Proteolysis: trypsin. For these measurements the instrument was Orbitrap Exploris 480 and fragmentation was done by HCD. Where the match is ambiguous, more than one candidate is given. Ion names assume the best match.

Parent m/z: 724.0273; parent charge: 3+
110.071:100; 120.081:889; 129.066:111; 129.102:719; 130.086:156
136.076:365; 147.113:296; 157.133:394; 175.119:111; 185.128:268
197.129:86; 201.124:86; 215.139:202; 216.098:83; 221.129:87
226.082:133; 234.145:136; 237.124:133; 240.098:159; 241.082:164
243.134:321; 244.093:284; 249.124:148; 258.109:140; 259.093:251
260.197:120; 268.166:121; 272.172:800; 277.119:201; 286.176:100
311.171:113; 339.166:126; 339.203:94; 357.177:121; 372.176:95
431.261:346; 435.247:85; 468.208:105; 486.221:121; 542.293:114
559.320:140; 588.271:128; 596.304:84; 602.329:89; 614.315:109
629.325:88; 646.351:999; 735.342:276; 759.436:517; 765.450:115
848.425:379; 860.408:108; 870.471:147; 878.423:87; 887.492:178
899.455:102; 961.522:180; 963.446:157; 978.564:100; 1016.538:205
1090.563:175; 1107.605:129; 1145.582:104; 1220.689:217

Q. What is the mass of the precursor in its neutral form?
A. 2169.060 Da, found by subtracting 1.00728 from the m/z and multiplying the difference by 3.

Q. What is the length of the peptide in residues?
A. Number of residues: 19.

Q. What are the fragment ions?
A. 147.113 is y(1)+, 260.197 is y(2)+, 431.261 is y(4)+, 559.320 is y(5)+, 646.351 is y(6)+, 759.436 is y(7)+, 887.492 is y(8)+, 1016.538 is y(9)+, 1145.582 is y(10)+, 185.128 is b(2)+, 286.176 is b(3)+, 614.315 is b(6)+, 878.423 is b(8)+, 129.102 is y(1)-H2O+, 130.086 is y(1)-NH3+, 542.293 is y(5)-NH3+, 629.325 is y(6)-NH3+, 870.471 is y(8)-NH3+, 435.247 is y(8)-H2O++, 268.166 is b(3)-H2O+, 339.203 is b(4)-H2O+, 596.304 is b(6)-H2O+, 860.408 is b(8)-H2O+, 157.133 is a(2)+, 197.129 is internal LT-H2O, 201.124 is internal LS, 215.139 is internal LT, 216.098 is internal SQ, 221.129 is internal TF-CO, 240.098 is internal QE-H2O, 241.082 is internal EE-H2O, 249.124 is internal TF, 258.109 is internal QE, 259.093 is internal EE, 277.119 is internal FE, 120.081 is immonium F, 136.076 is immonium Y

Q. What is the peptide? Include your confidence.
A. ALTAQEYTFEEQLSQGNLK
Confidence: very strong, 99%
Alternatives: none in contention

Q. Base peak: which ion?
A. m/z 646.351 is identified as y(6)+, representing the last 6 residues (SQGNLK), charge 1+.